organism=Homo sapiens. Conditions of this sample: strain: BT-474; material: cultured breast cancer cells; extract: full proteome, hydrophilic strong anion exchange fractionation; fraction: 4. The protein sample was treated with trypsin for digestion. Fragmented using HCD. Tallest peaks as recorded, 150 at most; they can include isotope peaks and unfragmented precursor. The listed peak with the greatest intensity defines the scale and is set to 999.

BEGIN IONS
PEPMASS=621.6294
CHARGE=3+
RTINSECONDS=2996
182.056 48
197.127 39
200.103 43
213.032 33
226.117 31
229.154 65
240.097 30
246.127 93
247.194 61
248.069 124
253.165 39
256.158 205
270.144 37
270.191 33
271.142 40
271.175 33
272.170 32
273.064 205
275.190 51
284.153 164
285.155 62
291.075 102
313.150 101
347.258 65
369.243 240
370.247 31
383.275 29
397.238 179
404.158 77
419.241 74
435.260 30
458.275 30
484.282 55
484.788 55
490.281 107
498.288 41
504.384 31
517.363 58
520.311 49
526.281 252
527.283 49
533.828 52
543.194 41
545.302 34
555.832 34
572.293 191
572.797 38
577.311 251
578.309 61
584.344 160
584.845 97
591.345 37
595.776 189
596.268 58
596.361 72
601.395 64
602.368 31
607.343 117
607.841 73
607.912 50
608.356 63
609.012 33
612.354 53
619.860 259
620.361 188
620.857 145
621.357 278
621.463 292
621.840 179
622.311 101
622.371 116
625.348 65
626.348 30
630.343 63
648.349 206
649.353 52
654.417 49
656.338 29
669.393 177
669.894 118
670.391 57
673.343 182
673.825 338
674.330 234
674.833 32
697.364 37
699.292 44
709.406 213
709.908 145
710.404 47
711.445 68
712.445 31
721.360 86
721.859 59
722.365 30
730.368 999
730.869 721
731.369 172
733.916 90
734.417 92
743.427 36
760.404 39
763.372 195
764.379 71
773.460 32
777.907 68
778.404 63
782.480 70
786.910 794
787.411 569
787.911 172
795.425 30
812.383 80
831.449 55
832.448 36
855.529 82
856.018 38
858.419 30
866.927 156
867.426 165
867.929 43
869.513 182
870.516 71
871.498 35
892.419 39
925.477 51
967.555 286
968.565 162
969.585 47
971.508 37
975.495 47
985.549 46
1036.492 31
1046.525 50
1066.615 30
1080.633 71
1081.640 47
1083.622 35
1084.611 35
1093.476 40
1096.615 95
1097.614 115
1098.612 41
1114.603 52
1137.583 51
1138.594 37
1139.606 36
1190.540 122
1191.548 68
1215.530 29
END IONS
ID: (+43.01)-SC(+57.02)ILRPGGSEDASAMLR (99%)
Mass error: -5.9 ppm
Intensity explained: 44%
Backbone bonds with an ion: 11 of 16
Protein: Thimet oligopeptidase (THOP1, P52888)
Protein positions: 643-659
Observed mass: 1861.866 Da
Matched peaks:
| m/z | ion |
|---|---|
| 419.241 | y3 |
| 490.281 | y4 |
| 577.311 | y5 |
| 648.349 | y6 |
| 763.372 | y7 |
| 892.419 | y8 |
| 1190.540 | y12 |
| 595.776 | y12 2+ |
| 673.825 | y13 2+ |
| 730.368 | y14 2+ |
| 786.910 | y15 2+ |
| 866.927 | y16 2+ |
| 291.075 | b2 |
| 404.158 | b3 |
| 673.343 | b5 |
| 1215.530 | b11 |
| 270.191 | y2-H2O |
| 271.175 | y2-NH3 |
| 630.343 | y6-H2O |
| 721.360 | y14-H2O 2+ |
| 777.907 | y15-H2O 2+ |
| 858.419 | y16-NH3 2+ |
| 273.064 | b2-H2O |
| 383.275 | internal ILR |
| 578.309 | y5 13C |
| 649.353 | y6 13C |
| 674.330 | y13 2+ 13C |
| 674.833 | y13 2+ 13C2 |
| 721.859 | y14-H2O 2+ 13C |
| 722.365 | y14-H2O 2+ 13C2 |
| 730.869 | y14 2+ 13C |
| 731.369 | y14 2+ 13C2 |
| 764.379 | y7 13C |
| 778.404 | y15-H2O 2+ 13C |
| 787.411 | y15 2+ 13C |
| 787.911 | y15 2+ 13C2 |
| 867.426 | y16 2+ 13C |
| 867.929 | y16 2+ 13C2 |
| 1191.548 | y12 13C |